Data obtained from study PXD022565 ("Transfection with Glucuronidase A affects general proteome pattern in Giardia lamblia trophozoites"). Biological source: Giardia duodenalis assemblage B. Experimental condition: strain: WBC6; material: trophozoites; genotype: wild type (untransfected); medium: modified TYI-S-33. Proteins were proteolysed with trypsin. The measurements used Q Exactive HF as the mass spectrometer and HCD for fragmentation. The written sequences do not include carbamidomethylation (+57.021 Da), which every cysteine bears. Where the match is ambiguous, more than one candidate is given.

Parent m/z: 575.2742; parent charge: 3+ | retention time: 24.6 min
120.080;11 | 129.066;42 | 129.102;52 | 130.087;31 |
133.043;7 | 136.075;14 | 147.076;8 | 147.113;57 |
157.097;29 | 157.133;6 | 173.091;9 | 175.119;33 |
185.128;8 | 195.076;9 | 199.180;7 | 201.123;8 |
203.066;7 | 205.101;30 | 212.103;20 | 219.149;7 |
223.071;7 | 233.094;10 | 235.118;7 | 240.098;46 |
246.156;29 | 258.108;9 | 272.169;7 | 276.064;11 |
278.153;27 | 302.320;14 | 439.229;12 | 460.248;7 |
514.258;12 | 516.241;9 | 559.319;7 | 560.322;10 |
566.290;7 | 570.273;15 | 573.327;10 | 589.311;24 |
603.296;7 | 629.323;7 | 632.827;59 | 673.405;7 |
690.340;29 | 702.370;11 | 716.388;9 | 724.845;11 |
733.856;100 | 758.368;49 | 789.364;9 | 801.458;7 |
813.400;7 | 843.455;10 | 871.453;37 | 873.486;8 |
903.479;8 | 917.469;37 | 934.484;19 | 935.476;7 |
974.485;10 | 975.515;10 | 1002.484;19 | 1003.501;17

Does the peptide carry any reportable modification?
The answer is no.

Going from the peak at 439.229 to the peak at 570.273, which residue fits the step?
The step is 131.044; methionine (M) has residue mass 131.040 and matches it.

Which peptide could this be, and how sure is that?
EQSDSSRPGPLMTYR
P(correct): 0.99
Alternative assignments: -

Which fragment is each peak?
[(136.075, "imm(Y)"), (175.119, "y1"), (240.098, "b2-H2O"), (258.108, "b2"), (439.229, "y3"), (570.273, "y4"), (589.311, "y10++"), (632.827, "y11++"), (690.340, "y12++"), (724.845, "y13-H2O++"), (733.856, "y13++"), (934.484, "y8")]

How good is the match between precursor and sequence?
The error is +0.7 ppm relative to the theoretical m/z of 575.2738.

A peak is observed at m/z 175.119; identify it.
The annotation at m/z 175.119 is y1, which stands for the last residue (R), charge 1+.

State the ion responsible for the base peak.
The peak at m/z 733.856 belongs to y13++, i.e. the last 13 residues (SDSSRPGPLMTYR), charge 2+.